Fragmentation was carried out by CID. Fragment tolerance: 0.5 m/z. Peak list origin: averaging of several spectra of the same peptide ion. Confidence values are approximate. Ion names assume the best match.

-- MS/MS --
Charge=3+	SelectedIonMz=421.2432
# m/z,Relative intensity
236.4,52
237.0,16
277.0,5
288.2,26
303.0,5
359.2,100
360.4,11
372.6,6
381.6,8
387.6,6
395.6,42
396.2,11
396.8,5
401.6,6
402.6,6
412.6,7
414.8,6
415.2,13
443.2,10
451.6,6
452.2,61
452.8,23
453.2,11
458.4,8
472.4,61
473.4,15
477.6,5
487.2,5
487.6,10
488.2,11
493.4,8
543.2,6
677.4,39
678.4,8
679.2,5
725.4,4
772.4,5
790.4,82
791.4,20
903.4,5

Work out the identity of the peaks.
y2	288.2
y3	359.2
y4	472.4
y4++	237.0
y9++	493.4
b6	677.4
b7	790.4
b7++	395.6
b8	903.4
b8++	452.2
b9++	487.6
b4-H2O	487.2
b7-H2O	772.4
b8-H2O++	443.2
precursor-H2O+++	415.2
y3 M+1	360.4
y4 M+1	473.4
b6 M+1	678.4
b7 M+1	791.4

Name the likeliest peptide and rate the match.
1. IYIDDGLLALR (prob. 99%)

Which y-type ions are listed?
y2, y3, y4 and y9.

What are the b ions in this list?
b6, b7, b8 and b9.

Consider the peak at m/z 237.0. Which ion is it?
The ion y4++ accounts for m/z 237.0: the last 4 residues (LALR), charge 2+.